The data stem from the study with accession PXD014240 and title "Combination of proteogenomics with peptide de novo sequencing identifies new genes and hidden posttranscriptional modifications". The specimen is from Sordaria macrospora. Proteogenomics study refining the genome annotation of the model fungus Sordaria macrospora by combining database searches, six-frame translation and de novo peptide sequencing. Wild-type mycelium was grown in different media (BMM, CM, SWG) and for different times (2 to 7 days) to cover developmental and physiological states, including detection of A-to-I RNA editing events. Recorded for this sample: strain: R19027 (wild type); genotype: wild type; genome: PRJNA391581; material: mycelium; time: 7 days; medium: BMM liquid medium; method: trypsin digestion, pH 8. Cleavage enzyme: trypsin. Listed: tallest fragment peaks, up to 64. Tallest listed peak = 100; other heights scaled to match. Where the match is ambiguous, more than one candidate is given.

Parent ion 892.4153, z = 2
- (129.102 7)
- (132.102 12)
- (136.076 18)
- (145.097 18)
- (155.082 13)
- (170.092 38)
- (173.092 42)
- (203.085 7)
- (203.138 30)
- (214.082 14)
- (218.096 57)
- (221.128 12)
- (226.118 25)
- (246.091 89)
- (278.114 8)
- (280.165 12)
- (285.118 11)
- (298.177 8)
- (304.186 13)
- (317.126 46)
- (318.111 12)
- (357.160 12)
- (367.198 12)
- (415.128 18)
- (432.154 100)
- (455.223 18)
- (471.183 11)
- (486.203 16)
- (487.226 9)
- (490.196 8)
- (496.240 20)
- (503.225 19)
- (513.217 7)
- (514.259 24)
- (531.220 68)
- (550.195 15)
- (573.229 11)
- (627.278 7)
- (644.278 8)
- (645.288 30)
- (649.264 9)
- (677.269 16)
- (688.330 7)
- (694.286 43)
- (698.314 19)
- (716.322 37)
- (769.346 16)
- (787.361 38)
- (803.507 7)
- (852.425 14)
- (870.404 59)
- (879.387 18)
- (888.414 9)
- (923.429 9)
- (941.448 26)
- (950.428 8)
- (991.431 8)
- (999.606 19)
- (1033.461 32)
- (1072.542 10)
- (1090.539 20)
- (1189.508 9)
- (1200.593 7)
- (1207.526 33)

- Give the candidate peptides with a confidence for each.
  NMADVYPSLSEMAATAL (confidence 99%)

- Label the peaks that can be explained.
  132.102: y1 | 136.076: Imm-Y | 145.097: internal-AT-28 | 155.082: internal-AT-18 | 173.092: internal-AT | 203.085: internal-MA | 203.138: y2 | 218.096: a2 | 246.091: b2 | 280.165: internal-PSL-18 | 298.177: internal-PSL | 304.186: y3 | 317.126: b3 | 318.111: internal-MAD | 415.128: b4-17 | 432.154: b4 | 503.225: a5 | 513.217: b5-18 | 531.220: b5 | 645.288: internal-PSLSEM | 688.330: y7-18 | 694.286: b6 | 1072.542: y11-18 | 1090.539: y11 | 1189.508: b11-18 | 1207.526: b11